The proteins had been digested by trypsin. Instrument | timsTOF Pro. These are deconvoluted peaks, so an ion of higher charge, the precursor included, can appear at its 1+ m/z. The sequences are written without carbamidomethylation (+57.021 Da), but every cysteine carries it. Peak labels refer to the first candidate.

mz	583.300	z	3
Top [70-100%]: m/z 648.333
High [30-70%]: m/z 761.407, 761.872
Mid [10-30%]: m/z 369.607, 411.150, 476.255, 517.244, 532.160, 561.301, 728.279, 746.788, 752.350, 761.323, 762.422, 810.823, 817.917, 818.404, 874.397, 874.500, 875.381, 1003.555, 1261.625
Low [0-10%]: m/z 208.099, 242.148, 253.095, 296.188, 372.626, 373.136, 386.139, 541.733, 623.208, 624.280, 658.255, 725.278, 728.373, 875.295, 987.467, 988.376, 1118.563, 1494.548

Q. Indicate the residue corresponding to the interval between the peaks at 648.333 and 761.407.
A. The residue mass of leucine or isoleucine (L/I) is 113.084, which matches the gap of 113.074.

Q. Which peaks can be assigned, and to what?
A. y4 at 561.30, y5 at 648.33, y6 at 761.41, y7 at 874.50, y8 at 1003.56, y9 at 1118.56, y13++ at 817.92, b7 at 874.40, b8 at 987.47, y12-H2O++ at 752.35, int. LDKC at 517.24

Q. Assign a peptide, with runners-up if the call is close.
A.
- ILDKCN(+0.98)EIISWLDK, 98%

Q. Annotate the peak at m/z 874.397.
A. m/z 874.397 is b7: the first 7 residues (ILDKCNE), charge 1+.

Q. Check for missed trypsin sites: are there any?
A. 1; cleavage was missed after K4.